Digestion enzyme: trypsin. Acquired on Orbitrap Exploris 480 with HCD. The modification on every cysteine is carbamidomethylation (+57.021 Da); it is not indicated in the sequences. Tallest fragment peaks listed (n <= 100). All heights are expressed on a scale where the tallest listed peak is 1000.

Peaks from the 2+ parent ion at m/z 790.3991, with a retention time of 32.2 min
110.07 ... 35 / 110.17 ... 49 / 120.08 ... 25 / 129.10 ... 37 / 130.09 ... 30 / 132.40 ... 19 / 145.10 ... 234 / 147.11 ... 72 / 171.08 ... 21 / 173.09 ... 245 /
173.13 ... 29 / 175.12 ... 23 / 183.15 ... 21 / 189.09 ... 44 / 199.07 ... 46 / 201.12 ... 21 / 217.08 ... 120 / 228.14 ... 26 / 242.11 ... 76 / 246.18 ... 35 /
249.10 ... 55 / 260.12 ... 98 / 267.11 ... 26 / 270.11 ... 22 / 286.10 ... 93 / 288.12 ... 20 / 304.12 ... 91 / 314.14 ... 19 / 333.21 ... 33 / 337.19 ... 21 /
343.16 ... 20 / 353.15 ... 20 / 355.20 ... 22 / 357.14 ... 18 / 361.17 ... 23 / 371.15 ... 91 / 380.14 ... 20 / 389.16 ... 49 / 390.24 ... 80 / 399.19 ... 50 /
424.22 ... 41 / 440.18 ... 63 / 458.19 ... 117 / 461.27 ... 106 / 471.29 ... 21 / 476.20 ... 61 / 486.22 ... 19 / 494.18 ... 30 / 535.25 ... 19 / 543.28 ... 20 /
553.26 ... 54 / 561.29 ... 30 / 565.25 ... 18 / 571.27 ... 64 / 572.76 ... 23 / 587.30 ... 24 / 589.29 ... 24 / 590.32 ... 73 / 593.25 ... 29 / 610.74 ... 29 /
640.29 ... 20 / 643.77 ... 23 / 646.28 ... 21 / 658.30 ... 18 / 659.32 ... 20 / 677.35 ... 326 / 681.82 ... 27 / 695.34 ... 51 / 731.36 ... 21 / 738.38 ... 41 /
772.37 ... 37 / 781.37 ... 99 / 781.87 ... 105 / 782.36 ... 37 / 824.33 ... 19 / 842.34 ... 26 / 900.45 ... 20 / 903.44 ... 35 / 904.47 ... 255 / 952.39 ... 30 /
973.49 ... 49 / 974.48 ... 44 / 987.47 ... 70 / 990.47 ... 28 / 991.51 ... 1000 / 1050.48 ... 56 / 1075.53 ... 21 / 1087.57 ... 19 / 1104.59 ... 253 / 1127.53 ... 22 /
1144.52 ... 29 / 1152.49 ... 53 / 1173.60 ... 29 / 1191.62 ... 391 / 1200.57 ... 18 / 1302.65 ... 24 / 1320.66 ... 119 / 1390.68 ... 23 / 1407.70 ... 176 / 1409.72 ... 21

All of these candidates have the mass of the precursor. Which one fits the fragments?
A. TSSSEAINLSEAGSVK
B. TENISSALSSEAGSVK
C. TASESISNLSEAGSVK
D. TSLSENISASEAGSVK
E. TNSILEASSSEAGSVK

Answer: C
For the b and y ions, the match counts are 11 for A, 9 for B, 19 for C, 10 for D and 9 for E.

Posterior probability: 0.99
Annotated peaks: 129.10 y1-H2O, 130.09 y1-NH3, 145.10 a2, 147.11 y1, 173.09 b2, 173.13 internal SI-CO, 189.09 internal SE-CO, 199.07 internal SE-H2O, 201.12 internal SI, 217.08 internal SE, 228.14 internal NL, 242.11 b3-H2O, 246.18 y2, 260.12 b3, 270.11 internal ASE-H2O, 286.10 internal SES-H2O, 288.12 internal ASE, 304.12 internal SES, 333.21 y3, 371.15 b4-H2O, 390.24 y4, 458.19 b5-H2O, 461.27 y5, 476.20 b5, 561.29 a6, 571.27 b6-H2O, 587.30 y12-H2O++, 589.29 b6, 590.32 y6, 658.30 b7-H2O, 677.35 y7, 695.34 y14-H2O++, 731.36 y15-NH3++, 903.44 b9, 904.47 y9, 973.49 y10-H2O, 974.48 y10-NH3, 990.47 b10, 991.51 y10, 1087.57 y11-NH3, 1104.59 y11, 1173.60 y12-H2O, 1191.62 y12, 1302.65 y13-H2O, 1320.66 y13, 1407.70 y14